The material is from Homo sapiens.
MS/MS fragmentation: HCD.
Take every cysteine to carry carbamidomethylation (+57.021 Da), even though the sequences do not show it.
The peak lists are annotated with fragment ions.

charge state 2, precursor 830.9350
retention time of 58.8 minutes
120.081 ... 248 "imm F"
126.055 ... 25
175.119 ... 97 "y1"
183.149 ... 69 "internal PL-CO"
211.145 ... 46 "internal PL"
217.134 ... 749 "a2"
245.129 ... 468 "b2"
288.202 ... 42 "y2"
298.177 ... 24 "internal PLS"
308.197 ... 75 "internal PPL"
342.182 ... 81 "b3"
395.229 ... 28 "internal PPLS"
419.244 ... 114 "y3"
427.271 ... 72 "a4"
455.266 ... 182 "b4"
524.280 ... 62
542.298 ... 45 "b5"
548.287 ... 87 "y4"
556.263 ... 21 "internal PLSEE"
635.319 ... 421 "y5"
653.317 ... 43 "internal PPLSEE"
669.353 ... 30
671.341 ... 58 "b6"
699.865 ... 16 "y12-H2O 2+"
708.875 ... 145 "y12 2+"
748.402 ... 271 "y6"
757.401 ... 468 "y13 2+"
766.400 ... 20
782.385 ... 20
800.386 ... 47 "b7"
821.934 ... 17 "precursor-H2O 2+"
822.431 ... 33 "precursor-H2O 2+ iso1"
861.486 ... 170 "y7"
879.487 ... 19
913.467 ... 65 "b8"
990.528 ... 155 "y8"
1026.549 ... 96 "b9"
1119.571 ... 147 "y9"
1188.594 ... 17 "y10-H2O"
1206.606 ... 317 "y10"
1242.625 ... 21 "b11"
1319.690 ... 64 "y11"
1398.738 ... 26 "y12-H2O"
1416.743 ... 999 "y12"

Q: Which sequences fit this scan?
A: FPPLSEELISEMIR
Certainty: high, 99%
Next best: nothing close